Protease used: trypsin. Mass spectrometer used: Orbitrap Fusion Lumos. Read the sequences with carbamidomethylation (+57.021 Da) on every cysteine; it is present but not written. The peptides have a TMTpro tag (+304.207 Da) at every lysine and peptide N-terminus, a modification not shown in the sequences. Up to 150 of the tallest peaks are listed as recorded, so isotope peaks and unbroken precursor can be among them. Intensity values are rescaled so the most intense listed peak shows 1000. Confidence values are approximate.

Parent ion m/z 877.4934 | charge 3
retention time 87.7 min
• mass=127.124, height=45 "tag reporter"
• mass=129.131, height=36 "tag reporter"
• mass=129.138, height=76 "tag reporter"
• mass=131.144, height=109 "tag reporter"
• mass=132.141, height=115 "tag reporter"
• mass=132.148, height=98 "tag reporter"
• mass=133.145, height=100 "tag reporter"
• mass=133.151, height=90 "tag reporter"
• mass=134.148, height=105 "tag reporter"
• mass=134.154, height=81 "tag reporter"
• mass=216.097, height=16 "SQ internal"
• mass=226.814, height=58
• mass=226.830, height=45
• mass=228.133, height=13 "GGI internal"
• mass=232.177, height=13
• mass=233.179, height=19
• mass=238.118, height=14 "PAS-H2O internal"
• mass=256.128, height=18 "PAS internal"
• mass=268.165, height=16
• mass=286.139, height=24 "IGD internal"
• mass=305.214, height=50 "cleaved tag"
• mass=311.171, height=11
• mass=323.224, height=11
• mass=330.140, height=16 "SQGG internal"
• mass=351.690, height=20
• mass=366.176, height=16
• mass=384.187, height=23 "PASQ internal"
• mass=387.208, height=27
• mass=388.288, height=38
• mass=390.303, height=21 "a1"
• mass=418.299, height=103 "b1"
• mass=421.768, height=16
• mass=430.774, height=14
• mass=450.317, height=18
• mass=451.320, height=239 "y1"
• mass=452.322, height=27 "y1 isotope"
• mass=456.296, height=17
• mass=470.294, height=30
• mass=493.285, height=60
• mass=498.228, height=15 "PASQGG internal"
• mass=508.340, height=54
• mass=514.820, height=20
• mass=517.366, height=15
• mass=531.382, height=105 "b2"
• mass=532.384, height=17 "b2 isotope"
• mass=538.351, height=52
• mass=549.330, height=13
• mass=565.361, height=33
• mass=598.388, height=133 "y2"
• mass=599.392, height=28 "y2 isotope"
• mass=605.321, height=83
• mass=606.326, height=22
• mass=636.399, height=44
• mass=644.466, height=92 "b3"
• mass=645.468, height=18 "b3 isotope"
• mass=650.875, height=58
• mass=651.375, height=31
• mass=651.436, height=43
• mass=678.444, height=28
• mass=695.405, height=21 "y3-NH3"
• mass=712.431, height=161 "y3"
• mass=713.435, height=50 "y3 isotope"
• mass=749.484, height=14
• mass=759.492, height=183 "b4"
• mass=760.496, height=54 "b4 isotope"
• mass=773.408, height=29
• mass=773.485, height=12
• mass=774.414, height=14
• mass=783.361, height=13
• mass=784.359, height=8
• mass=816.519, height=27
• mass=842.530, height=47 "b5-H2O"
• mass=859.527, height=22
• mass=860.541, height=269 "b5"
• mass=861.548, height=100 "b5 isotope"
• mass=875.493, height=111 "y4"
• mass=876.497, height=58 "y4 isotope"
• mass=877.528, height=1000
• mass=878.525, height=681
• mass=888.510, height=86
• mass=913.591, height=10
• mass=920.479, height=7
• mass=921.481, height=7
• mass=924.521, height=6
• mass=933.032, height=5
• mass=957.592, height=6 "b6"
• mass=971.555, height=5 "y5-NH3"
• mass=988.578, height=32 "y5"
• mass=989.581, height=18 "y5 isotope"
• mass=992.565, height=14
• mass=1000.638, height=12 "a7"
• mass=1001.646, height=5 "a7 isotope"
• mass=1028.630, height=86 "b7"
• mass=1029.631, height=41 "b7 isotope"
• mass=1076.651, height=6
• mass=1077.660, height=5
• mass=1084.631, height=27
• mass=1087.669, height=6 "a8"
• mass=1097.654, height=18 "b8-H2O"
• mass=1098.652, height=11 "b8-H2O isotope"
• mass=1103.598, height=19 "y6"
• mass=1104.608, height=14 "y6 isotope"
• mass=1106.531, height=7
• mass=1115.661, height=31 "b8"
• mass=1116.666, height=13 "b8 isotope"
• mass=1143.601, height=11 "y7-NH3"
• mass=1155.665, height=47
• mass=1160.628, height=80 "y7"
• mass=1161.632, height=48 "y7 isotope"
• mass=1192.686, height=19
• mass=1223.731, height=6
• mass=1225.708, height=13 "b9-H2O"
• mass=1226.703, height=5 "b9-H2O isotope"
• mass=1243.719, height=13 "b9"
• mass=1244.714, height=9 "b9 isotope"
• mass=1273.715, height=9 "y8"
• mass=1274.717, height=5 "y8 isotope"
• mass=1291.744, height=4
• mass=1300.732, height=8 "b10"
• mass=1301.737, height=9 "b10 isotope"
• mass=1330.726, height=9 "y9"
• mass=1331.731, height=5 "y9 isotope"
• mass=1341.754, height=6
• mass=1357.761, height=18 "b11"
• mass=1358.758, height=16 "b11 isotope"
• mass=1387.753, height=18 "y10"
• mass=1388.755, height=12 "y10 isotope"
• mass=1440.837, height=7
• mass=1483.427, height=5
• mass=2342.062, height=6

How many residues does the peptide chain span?
The peptide is 19 residues long.

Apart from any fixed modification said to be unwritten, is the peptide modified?
Yes, this peptide carries deamidation on N4.

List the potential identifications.
1) ILIN[+0.9840]TPASQGGIGDLYNFK	near certain, 99%